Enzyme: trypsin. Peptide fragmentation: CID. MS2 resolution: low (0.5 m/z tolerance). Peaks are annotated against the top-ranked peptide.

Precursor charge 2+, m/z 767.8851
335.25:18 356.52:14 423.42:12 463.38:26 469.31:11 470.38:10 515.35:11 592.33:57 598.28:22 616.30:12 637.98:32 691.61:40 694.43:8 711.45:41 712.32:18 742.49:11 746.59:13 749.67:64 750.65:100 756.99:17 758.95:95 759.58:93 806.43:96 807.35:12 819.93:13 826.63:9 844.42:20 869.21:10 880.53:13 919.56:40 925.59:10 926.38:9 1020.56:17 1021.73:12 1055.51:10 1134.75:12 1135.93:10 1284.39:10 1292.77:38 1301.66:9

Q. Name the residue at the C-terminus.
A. K, lysine.

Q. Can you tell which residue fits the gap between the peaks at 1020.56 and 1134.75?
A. The match is asparagine (N): gap 114.19, residue mass 114.04.

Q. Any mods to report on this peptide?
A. No reportable modification.

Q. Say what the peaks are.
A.
335.25 y3 +TSK
463.38 y4 +Q
592.33 y5 +E
806.43 y7 +DV
919.56 y8 +I
1020.56 y9 +T
1134.75 y10 +N
1292.77 y12 +GT
515.35 b5
616.30 b6 +T
844.42 b8 +ID
1301.66 b12
637.98 y12-H2O²⁺
598.28 b6-H2O
925.59 b9-H2O
1055.51 b10-NH3
711.45 y13²⁺ or b7-H2O
758.95 precursor-H2O²⁺
807.35 y7 M+1
1021.73 y9 M+1
1135.93 y10 M+1

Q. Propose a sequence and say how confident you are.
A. IEGTNTIDVEQTSK
Estimated confidence: 99%
Next best: none

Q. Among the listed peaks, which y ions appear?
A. y3, y4, y5, y7, y8, y9, y10 and y12.

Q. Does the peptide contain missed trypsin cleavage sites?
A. There are none.